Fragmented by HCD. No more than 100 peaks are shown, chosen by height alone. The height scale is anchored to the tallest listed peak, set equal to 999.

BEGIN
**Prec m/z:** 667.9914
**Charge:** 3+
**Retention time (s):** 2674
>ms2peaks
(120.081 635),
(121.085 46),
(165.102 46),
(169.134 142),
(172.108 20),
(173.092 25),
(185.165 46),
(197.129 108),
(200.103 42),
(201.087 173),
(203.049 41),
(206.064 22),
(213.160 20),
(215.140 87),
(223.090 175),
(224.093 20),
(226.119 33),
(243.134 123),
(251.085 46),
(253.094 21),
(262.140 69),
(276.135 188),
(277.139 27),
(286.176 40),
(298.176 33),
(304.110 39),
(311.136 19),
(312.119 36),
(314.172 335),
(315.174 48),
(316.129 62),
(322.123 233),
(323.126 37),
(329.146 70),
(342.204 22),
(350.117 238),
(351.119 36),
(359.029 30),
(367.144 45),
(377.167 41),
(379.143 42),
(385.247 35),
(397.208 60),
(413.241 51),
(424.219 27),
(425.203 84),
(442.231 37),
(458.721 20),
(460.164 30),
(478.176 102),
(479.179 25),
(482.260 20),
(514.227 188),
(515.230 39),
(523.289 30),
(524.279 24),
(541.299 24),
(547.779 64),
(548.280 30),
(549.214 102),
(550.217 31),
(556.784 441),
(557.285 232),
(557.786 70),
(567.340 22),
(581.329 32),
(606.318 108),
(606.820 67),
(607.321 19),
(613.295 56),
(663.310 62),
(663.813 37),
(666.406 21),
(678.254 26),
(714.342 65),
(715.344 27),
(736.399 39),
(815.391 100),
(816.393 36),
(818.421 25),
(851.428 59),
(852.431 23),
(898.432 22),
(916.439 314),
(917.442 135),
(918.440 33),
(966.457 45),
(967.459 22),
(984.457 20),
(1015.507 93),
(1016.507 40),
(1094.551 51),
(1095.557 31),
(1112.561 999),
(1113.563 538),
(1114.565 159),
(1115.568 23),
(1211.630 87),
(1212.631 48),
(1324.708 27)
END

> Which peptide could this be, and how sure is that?
(+42.01)-C(+57.02)FQAEIVPVTTTVHDDK
How sure: near certain

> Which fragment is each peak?
imm. F: 120.081
imm. F iso1: 121.085
int. VP-CO: 169.134
int. QA-CO: 172.108
int. AE-CO: 173.092
int. IV-CO: 185.165
int. VP: 197.129
int. QA: 200.103
int. AE: 201.087
b1: 203.049
int. IV: 213.160
int. EI-CO: 215.140
int. EI: 243.134
int. HD: 253.094
y2: 262.140
int. FQ: 276.135
int. FQ iso1: 277.139
int. PVT: 298.176
int. QAE-H2O: 311.136
int. AEI: 314.172
int. AEI iso1: 315.174
a2: 322.123
a2 iso1: 323.126
int. QAE: 329.146
int. EIV: 342.204
b2: 350.117
b2 iso1: 351.119
y3: 377.167
int. AEIV: 413.241
int. QAEI: 442.231
y8 2+: 458.721
b3-H2O: 460.164
b3: 478.176
b3 iso1: 479.179
y4: 514.227
y4 iso1: 515.230
y10-H2O 2+: 547.779
y10-H2O 2+ iso1: 548.280
b4: 549.214
b4 iso1: 550.217
y10 2+: 556.784
y10 2+ iso1: 557.285
y10 2+ iso2: 557.786
y11 2+: 606.318
y11 2+ iso1: 606.820
y11 2+ iso2: 607.321
y5: 613.295
b5: 678.254
y6: 714.342
y6 iso1: 715.344
y7: 815.391
y7 iso1: 816.393
y15-NH3 2+: 818.421
y8-H2O: 898.432
y8: 916.439
y8 iso1: 917.442
y8 iso2: 918.440
y9: 1015.507
y9 iso1: 1016.507
y10-H2O: 1094.551
y10-H2O iso1: 1095.557
y10: 1112.561
y10 iso1: 1113.563
y10 iso2: 1114.565
y10 iso3: 1115.568
y11: 1211.630
y11 iso1: 1212.631
y12: 1324.708

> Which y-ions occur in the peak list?
y2, y3, y4, y5, y6, y7, y8, y9, y10, y11 and y12.

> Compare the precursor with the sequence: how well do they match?
The calculated m/z equals 667.9911; accordingly, the error equals +0.5 ppm.

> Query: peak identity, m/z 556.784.
m/z 556.784, ion y10 2+, the last 10 residues (PVTTTVHDDK), charge 2+.

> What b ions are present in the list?
b1, b2, b3, b4 and b5.